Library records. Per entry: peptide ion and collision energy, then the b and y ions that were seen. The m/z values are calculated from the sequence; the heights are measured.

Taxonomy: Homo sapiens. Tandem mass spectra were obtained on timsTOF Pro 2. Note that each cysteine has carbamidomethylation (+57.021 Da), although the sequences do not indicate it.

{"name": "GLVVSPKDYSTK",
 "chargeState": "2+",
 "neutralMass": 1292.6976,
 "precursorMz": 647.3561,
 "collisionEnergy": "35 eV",
 "mz": [270.1812, 335.1925, 369.2496, 456.2816, 498.2558, 613.2828, 741.3777, 796.4564, 838.4305, 925.4625, 1024.5310, 1046.5516, 1123.5994],
 "intensity": [41, 11, 54, 32, 33, 11, 30, 20, 46, 100, 39, 33, 8],
 "ion": ["b3", "y3", "b4", "b5", "y4", "y5", "y6", "b8", "y7", "y8", "y9", "b10", "y10"]}

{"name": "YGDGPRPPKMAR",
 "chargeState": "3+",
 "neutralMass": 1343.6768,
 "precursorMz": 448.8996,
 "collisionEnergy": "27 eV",
 "mz": [221.0921, 336.1190, 377.1966, 428.2527, 476.7791, 505.2898, 505.2915, 562.8033, 591.3140, 602.3443, 646.2944, 699.3970, 855.4982],
 "intensity": [10, 14, 28, 19, 49, 100, 73, 16, 63, 15, 4, 26, 18],
 "ion": ["b2", "b3", "y3", "y7²⁺", "y8²⁺", "y9²⁺", "y4", "y10²⁺", "y11²⁺", "y5", "b6", "y6", "y7"]}

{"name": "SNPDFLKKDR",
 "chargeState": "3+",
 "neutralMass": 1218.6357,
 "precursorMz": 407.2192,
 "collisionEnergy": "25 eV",
 "mz": [330.2136, 403.7478, 418.2408, 461.2613, 509.7876, 546.3358, 659.4199, 806.4883, 921.5153],
 "intensity": [92, 54, 61, 30, 100, 77, 79, 39, 76],
 "ion": ["y5²⁺", "y6²⁺", "y3", "y7²⁺", "y8²⁺", "y4", "y5", "y6", "y7"]}

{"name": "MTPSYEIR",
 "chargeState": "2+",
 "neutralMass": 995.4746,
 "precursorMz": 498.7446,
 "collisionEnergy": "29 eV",
 "mz": [288.2030, 330.1482, 417.1802, 417.2456, 580.3090, 667.3409, 764.3937],
 "intensity": [53, 56, 100, 34, 48, 82, 60],
 "ion": ["y2", "b3", "b4", "y3", "y4", "y5", "y6"]}

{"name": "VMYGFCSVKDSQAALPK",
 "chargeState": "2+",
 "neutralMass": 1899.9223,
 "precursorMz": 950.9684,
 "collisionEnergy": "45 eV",
 "mz": [244.1656, 357.2496, 394.1795, 428.2867, 451.2010, 598.2694, 627.3824, 714.4145, 758.3000, 829.4414, 845.3320, 944.4005, 957.5364, 1072.4955, 1143.6368, 1187.5223, 1274.5544, 1303.6675, 1473.6501, 1507.7573, 1657.7712, 1670.8207],
 "intensity": [75, 63, 72, 27, 63, 30, 57, 49, 12, 100, 31, 49, 51, 35, 40, 28, 16, 15, 58, 14, 15, 15],
 "ion": ["y2", "y3", "b3", "y4", "b4", "b5", "y6", "y7", "b6", "y8", "b7", "b8", "y9", "b9", "y11", "b10", "b11", "y12", "b13", "y14", "b15", "y15"]}

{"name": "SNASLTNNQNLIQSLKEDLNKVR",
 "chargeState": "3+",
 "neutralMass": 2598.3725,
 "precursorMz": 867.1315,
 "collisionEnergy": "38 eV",
 "mz": [202.0822, 273.1194, 274.1874, 360.1514, 473.2354, 501.2906, 557.8326, 574.2831, 601.3486, 629.4093, 665.3779, 721.9199, 778.4620, 835.4834, 873.4789, 899.5127, 956.5342, 985.9926, 1001.5738, 1013.5556, 1064.0795, 1114.6578, 1120.6215, 1157.5546, 1164.1375, 1199.6561, 1201.6899, 1329.7485],
 "intensity": [14, 12, 67, 54, 28, 21, 70, 10, 66, 42, 56, 14, 33, 85, 34, 64, 77, 61, 55, 39, 100, 24, 44, 10, 25, 12, 10, 22],
 "ion": ["b2", "b3", "y2", "b4", "b5", "y8²⁺", "y9²⁺", "b6", "y10²⁺", "y5", "y11²⁺", "y12²⁺", "y13²⁺", "y14²⁺", "y7", "y15²⁺", "y16²⁺", "b18²⁺", "y8", "y17²⁺", "y18²⁺", "y9", "y19²⁺", "b11", "y20²⁺", "y21²⁺", "y10", "y11"]}

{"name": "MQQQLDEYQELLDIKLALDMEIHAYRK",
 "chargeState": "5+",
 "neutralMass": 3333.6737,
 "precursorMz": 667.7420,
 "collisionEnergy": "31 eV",
 "mz": [260.1064, 388.1649, 394.2323, 466.2773, 516.2235, 524.2739, 537.3143, 629.3076, 638.3293, 674.3733, 730.3900, 744.3345, 787.4573, 850.9794, 873.3771, 916.4999, 1036.4404, 1275.6514, 1346.6885],
 "intensity": [30, 8, 100, 21, 35, 26, 41, 53, 34, 22, 19, 45, 20, 36, 26, 48, 24, 18, 9],
 "ion": ["b2", "b3", "y6²⁺", "y3", "b4", "y8²⁺", "y4", "b5", "y10²⁺", "y5", "y12²⁺", "b6", "y6", "y14²⁺", "b7", "y7", "b8", "y10", "y11"]}

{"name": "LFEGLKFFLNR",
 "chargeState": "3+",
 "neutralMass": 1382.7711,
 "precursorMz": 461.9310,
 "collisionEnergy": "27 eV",
 "mz": [289.1619, 402.2459, 412.7425, 447.2238, 497.7953, 549.3143, 635.8508, 696.3828, 824.4777, 937.5618, 994.5833],
 "intensity": [92, 71, 100, 49, 69, 29, 96, 80, 24, 90, 20],
 "ion": ["y2", "y3", "y6²⁺", "b4", "y8²⁺", "y4", "y10²⁺", "y5", "y6", "y7", "y8"]}

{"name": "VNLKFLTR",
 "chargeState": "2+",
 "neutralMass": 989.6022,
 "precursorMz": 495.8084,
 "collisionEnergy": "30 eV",
 "mz": [214.1186, 276.1666, 389.2507, 536.3191, 602.3661, 664.4141, 777.4981, 891.5411],
 "intensity": [67, 26, 31, 82, 31, 100, 41, 17],
 "ion": ["b2", "y2", "y3", "y4", "b5", "y5", "y6", "y7"]}

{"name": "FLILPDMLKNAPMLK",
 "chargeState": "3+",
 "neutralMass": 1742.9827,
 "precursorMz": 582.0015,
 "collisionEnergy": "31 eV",
 "mz": [261.1598, 391.2374, 401.2362, 488.2901, 559.3272, 580.8120, 629.3383, 673.3702, 685.8804, 742.4224, 801.4651, 914.5492, 1045.5897, 1160.6166, 1257.6694],
 "intensity": [26, 24, 49, 21, 50, 24, 100, 11, 37, 13, 24, 26, 19, 22, 36],
 "ion": ["b2", "y3", "y7²⁺", "y4", "y5", "y10²⁺", "y11²⁺", "y6", "y12²⁺", "y13²⁺", "y7", "y8", "y9", "y10", "y11"]}

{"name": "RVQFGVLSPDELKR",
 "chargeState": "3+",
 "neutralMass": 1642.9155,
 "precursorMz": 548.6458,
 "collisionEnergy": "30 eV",
 "mz": [303.2139, 379.2138, 384.2354, 416.2980, 422.7298, 531.3038, 545.3406, 550.2984, 557.3168, 588.3253, 660.3675, 671.3617, 687.3937, 757.4203, 800.4777, 844.4523, 887.5098, 957.5364],
 "intensity": [32, 10, 51, 15, 34, 7, 40, 34, 7, 48, 28, 15, 100, 75, 36, 58, 34, 50],
 "ion": ["y2", "y6²⁺", "b3", "y3", "y7²⁺", "b4", "y4", "b10²⁺", "y10²⁺", "b5", "y5", "b12²⁺", "b6", "y6", "b7", "y7", "b8", "y8"]}

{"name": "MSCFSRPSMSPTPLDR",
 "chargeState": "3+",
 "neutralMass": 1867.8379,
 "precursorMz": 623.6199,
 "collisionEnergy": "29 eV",
 "mz": [500.2827, 672.3405, 698.3832, 745.8746, 825.8900, 866.3647, 869.4060, 1100.5405],
 "intensity": [75, 89, 18, 84, 100, 53, 23, 40],
 "ion": ["y4", "y12²⁺", "y6", "y13²⁺", "y14²⁺", "b7", "y15²⁺", "y10"]}

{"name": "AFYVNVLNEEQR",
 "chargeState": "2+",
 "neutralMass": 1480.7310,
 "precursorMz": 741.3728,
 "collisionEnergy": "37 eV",
 "mz": [219.1128, 303.1775, 382.1761, 432.2201, 481.2445, 561.2627, 595.2875, 675.3057, 694.3559, 788.3897, 807.4399, 887.4581, 1001.5010, 1050.5255, 1100.5695, 1263.6328],
 "intensity": [36, 43, 72, 16, 7, 43, 45, 100, 38, 68, 25, 76, 49, 35, 56, 8],
 "ion": ["b2", "y2", "b3", "y3", "b4", "y4", "b5", "y5", "b6", "y6", "b7", "y7", "y8", "b9", "y9", "y10"]}

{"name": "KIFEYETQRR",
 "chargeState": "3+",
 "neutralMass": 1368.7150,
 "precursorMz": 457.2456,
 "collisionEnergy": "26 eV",
 "mz": [280.6668, 345.1881, 426.7198, 459.2787, 491.2411, 518.2973, 560.3263, 564.7753, 621.3173, 689.3689, 852.4323, 981.4749, 1128.5432],
 "intensity": [21, 15, 45, 38, 23, 11, 10, 100, 94, 21, 24, 12, 5],
 "ion": ["y4²⁺", "y5²⁺", "y6²⁺", "y3", "y7²⁺", "b4", "y4", "y8²⁺", "y9²⁺", "y5", "y6", "y7", "y8"]}